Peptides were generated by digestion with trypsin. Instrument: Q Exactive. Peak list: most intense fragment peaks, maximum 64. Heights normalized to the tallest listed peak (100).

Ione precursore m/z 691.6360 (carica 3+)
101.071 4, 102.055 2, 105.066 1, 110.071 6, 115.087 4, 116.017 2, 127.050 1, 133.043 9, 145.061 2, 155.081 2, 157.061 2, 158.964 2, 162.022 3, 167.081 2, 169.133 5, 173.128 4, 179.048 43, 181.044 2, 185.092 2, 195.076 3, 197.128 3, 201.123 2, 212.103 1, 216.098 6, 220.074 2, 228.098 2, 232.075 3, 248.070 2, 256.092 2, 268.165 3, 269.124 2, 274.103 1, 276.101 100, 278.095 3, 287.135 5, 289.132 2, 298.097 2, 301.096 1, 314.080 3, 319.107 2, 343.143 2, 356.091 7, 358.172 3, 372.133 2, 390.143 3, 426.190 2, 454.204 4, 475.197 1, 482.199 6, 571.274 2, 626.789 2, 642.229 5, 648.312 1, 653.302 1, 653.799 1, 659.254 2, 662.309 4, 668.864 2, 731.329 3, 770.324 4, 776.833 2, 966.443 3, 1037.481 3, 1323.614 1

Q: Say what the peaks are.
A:
y2	276.101
y1	179.048
imm(C(cam))	133.043
internal SQ	216.098
imm(H)	110.071
b5	482.199
internal ASQ	287.135
b6	642.229
internal PV-CO	169.133
b7	770.324
imm(Q)	101.071
internal SI-CO	173.128
b13++	662.309
a5	454.204
y3	390.143
internal AC[Carbamidomethyl]	232.075
b10	1037.481
internal PVA	268.165
b9	966.443
internal PV	197.128
internal ASQA	358.172
internal C[Carbamidomethyl]S	248.070
b12++	626.789
b15-H2O++	776.833
b3-H2O	256.092
internal ASQ-H2O	269.124
internal SI	201.123
imm(E)	102.055
b2	145.061
internal C[Carbamidomethyl]K	289.132
internal C[Carbamidomethyl]S-CO	220.074
y3-H2O	372.133
internal HC[Carbamidomethyl]	298.097
internal HC[Carbamidomethyl]K	426.190
internal AC[Carbamidomethyl]S	319.107
internal AC[Carbamidomethyl]S-H2O	301.096
b13	1323.614
b3	274.103
b13-H2O++	653.302
b13-NH3++	653.799
internal NP	212.103
internal C[Carbamidomethyl]SIN	475.197
b2-H2O	127.050

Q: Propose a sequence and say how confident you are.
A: GSEAHC[Carbamidomethyl]KPVASQAC[Carbamidomethyl]SINPC[Carbamidomethyl]
Assignment confidence: near certain

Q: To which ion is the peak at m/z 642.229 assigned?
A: The peak at m/z 642.229 is assigned to b6, which represents the first 6 residues (GSEAHC), charge 1+.